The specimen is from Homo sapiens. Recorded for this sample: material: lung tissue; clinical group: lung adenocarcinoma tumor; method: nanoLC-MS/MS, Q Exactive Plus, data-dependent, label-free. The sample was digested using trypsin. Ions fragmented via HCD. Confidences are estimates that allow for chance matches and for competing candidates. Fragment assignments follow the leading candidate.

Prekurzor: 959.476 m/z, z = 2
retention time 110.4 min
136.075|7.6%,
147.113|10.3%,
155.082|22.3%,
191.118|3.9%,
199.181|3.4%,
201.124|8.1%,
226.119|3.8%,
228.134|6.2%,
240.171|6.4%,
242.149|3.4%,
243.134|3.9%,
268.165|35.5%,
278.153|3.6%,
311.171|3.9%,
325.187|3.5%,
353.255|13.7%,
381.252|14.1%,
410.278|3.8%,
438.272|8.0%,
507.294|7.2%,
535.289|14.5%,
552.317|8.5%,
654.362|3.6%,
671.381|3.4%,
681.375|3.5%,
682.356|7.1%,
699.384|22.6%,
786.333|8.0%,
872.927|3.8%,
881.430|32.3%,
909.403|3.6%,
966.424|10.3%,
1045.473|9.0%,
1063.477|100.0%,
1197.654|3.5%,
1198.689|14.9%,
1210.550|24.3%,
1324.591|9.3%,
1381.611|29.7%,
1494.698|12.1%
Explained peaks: 147.113 y1 +K, 278.153 y2 +M, 909.403 y7, 966.424 y8 +G, 1063.477 y9 +P, 1210.550 y10 +F, 1324.591 y11 +N, 1381.611 y12 +G, 1494.698 y13 +L, 881.430 y16++ +PGL, 311.171 b3 +(+43.01)-LPG, 1045.473 y9-H2O, 155.082 int PG, 268.165 int PGL, 381.252 int PGLL, 438.272 int PGLLG, 552.317 int PGLLGN
Putative peptide: (+43.01)-LPGLLGNFPGPFEEEMK, 99%
Calculated mass: 1916.9342 Da
Share of listed intensity explained: 68%
Bonds covered: 11 of 16
Protein's organism: Homo sapiens
Stretches of unproven order: P2-G3, P11-E15